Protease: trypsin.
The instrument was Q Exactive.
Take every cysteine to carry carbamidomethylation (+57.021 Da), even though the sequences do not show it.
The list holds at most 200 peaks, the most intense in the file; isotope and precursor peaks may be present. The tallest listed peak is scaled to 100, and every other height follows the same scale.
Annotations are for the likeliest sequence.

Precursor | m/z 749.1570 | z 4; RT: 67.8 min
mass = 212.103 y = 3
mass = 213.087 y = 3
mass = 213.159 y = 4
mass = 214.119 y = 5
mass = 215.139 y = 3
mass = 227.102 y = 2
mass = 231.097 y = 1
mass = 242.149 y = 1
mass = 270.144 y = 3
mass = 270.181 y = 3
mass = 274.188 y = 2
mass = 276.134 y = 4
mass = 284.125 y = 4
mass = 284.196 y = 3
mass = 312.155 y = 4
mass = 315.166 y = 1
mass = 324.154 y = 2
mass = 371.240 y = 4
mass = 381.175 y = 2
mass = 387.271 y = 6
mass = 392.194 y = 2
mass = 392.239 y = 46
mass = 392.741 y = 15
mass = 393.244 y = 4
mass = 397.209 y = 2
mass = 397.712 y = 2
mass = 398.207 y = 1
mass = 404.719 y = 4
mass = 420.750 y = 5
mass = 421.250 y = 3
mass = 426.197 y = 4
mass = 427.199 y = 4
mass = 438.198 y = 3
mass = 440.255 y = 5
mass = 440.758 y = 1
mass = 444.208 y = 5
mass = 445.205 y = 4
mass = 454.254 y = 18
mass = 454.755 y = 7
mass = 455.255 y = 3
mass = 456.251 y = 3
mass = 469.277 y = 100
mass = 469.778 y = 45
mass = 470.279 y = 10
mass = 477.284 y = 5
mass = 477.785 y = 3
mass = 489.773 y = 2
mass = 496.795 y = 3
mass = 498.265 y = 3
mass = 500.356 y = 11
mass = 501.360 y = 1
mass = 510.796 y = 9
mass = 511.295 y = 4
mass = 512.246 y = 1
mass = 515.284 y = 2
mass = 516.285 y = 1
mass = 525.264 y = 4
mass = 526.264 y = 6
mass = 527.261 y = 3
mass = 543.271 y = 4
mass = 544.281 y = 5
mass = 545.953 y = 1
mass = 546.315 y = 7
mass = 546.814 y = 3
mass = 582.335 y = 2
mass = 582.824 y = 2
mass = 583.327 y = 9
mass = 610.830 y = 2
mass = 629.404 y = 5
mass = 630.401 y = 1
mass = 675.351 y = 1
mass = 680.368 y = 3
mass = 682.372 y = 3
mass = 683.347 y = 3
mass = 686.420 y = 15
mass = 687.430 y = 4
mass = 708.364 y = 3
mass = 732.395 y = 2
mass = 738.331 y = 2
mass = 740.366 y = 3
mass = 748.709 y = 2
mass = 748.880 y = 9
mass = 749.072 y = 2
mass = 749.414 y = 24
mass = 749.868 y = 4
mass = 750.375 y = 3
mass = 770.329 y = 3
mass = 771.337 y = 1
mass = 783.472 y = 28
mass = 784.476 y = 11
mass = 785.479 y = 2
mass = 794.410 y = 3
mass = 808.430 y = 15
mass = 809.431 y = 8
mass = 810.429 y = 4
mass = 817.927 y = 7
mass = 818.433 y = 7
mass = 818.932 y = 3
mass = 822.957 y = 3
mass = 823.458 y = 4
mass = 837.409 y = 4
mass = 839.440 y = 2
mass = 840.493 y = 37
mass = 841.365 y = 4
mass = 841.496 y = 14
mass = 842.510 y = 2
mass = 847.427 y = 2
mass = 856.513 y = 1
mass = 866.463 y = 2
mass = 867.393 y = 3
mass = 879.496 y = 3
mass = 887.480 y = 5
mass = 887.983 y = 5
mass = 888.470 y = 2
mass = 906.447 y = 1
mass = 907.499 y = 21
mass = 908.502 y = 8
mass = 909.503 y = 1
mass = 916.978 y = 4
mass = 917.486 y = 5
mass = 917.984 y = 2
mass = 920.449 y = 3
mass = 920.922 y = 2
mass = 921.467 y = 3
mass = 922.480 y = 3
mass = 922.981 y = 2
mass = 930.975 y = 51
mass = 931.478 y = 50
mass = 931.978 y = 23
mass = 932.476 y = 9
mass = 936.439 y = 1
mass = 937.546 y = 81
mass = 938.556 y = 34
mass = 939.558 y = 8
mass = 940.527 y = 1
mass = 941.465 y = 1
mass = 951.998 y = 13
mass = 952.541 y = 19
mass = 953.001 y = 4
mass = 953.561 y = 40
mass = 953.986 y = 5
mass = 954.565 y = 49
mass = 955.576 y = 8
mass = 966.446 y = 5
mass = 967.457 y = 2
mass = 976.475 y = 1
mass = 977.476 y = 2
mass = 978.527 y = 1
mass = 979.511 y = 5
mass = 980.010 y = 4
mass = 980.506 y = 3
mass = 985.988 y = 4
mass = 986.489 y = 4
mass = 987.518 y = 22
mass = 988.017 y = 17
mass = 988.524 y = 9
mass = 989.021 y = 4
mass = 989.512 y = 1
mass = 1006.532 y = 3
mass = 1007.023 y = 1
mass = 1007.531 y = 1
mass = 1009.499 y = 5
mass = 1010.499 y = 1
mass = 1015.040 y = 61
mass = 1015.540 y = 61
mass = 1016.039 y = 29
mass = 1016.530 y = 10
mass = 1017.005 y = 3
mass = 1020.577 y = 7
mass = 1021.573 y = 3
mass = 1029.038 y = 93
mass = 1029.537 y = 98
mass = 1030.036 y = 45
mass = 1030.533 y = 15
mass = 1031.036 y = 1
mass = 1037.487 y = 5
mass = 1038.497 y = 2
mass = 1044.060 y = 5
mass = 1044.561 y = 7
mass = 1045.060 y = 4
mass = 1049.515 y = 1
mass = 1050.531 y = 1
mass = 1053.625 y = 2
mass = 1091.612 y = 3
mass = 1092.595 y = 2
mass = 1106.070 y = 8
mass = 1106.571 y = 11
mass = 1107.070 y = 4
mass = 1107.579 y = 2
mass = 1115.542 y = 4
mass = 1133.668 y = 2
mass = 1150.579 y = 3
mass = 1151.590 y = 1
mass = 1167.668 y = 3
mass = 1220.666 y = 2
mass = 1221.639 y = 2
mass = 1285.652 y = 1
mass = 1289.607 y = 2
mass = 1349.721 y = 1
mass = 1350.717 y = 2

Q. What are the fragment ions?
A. 212.10: PGG internal, 213.16: VL internal, 215.14: b2, 227.10: PE internal, 274.19: y2, 284.13: GPE internal, 284.20: VLA internal, 324.15: PEP internal, 371.24: b3, 387.27: y3, 392.24: y7^2, 392.74: y7^2 M+1, 393.24: y7^2 M+2, 397.21: PGEI internal, 404.72: b8^2, 420.75: y8^2, 421.25: y8^2 M+1, 438.20: PGGPE internal, 454.25: b9^2, 454.76: b9^2 M+1, 455.26: b9^2 M+2, 469.28: y9^2, 469.78: y9^2 M+1, 470.28: y9^2 M+2, 500.36: y4, 501.36: y4 M+1, 510.80: b10^2, 511.30: b10^2 M+1, 512.25: EERP internal, 546.32: b11^2, 546.81: b11^2 M+1, 582.34: b6, 610.83: b12^2, 629.40: y5, 630.40: y5 M+1, 675.35: b13^2, 686.42: y6, 783.47: y7, 784.48: y7 M+1, 785.48: y7 M+2, 808.43: b8, 809.43: b8 M+1, 810.43: b8 M+2, 817.93: b15^2, 818.43: b15^2 M+1, 818.93: b15^2 M+2, 822.96: y15^2, 823.46: y15^2 M+1, 840.49: y8, 841.50: y8 M+1, 866.46: b16^2, 887.48: y16^2, 887.98: y16^2 M+1, 907.50: b9, 908.50: b9 M+1, 909.50: b9 M+2, 930.98: b17^2, 931.48: b17^2 M+1, 931.98: b17^2 M+2, 932.48: b17^2 M+3, 937.55: y9, 938.56: y9 M+1, 939.56: y9 M+2, 952.00: y17^2, 979.51: b18^2, 980.01: b18^2 M+1, 980.51: b18^2 M+2, 987.52: y18^2, 988.02: y18^2 M+1, 988.52: y18^2 M+2, 989.02: y18^2 M+3, 1020.58: b10, 1021.57: b10 M+1, 1029.04: b19^2, 1029.54: b19^2 M+1, 1030.04: b19^2 M+2, 1030.53: b19^2 M+3, 1044.06: y19^2, 1044.56: y19^2 M+1, 1045.06: y19^2 M+2, 1091.61: b11, 1106.07: b21^2, 1106.57: b21^2 M+1, 1107.07: b21^2 M+2, 1107.58: b21^2 M+3, 1133.67: y11, 1220.67: b12

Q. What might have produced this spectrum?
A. ITRPGGPEVLAEEERPEPVPGPGEILVR, very strong